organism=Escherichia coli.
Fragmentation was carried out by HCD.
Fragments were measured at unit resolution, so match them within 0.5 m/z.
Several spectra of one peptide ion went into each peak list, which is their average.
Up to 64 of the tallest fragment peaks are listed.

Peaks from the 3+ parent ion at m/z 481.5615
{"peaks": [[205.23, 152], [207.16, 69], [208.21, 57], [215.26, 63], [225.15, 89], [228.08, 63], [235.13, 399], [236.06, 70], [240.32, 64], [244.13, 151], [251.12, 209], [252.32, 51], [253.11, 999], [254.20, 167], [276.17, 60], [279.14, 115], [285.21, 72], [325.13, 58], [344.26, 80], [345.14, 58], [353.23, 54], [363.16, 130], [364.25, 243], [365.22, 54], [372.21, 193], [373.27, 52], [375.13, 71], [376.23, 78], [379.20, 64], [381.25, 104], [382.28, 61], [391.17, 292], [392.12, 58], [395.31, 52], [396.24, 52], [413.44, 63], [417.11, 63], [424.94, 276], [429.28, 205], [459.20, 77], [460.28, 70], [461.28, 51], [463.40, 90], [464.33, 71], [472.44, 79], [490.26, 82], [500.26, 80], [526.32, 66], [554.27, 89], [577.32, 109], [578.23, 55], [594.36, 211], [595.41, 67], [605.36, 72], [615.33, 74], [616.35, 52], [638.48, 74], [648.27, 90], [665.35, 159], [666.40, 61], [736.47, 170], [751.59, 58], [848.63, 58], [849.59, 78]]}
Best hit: E[-18.0106]LFGADYANVQPH, probability 0.99
Formula: C66H91N17O20; Bonds covered: 9 of 12; Protein: Serine hydroxymethyltransferase (glyA, P0A825); Protein positions: 84-96; Species: Escherichia coli
Annotated peaks: {"253.11": "y2", "381.25": "y3", "594.36": "y5", "665.35": "y6", "225.15": "b2", "372.21": "b3", "429.28": "b4", "500.26": "b5", "615.33": "b6", "235.13": "y2-H2O", "363.16": "y3-H2O", "364.25": "y3-NH3", "577.32": "y5-NH3", "463.40": "y8-H2O++", "207.16": "b2-H2O", "344.26": "a3", "365.22": "y3-NH3 M+1", "373.27": "b3 M+1", "578.23": "y5-NH3 M+1", "595.41": "y5 M+1"}